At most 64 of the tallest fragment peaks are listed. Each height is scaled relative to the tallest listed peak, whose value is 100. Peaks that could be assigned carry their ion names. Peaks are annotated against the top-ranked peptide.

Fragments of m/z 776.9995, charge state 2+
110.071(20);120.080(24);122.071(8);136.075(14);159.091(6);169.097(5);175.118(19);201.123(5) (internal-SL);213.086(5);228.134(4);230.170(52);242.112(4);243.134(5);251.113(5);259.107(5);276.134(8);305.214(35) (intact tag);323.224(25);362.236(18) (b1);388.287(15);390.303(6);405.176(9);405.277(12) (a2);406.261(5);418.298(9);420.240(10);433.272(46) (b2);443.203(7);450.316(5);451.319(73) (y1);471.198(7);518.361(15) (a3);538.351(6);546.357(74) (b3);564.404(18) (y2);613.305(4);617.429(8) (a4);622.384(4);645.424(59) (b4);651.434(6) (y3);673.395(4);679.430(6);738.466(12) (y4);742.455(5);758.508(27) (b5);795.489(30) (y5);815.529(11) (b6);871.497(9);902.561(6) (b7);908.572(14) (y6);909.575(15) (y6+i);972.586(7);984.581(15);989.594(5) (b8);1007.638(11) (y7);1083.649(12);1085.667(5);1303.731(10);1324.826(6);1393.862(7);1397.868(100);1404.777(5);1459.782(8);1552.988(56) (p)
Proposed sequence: (tmtpro)-GALVLGSSLK(tmtpro)
Assignment confidence: secure, 99%
Modifications: a TMTpro tag on the N-terminus and a TMTpro tag on K10 | Chemical formula: C58[13C]14H127N13[15N]4O19 | Monoisotopic mass: 1551.9845 Da | Mass error: -0.0 ppm | Matched intensity: 53% | Bonds covered: 9 of 9 | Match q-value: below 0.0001 | Source protein: Glycogenin-1 (Gyg1, Q9R062) | Residues: 18-27 | Protein's organism: Mus musculus | Observed mass: 1551.984 Da

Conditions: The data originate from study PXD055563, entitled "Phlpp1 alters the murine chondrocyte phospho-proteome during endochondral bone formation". Biological source: Mus musculus. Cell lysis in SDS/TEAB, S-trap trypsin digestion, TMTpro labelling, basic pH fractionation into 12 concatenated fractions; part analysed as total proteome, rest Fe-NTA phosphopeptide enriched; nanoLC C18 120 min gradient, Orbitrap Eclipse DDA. Experimental condition: material: chondrocytes; extract: total protein (unenriched); fraction: 09. Proteins were digested with trypsin.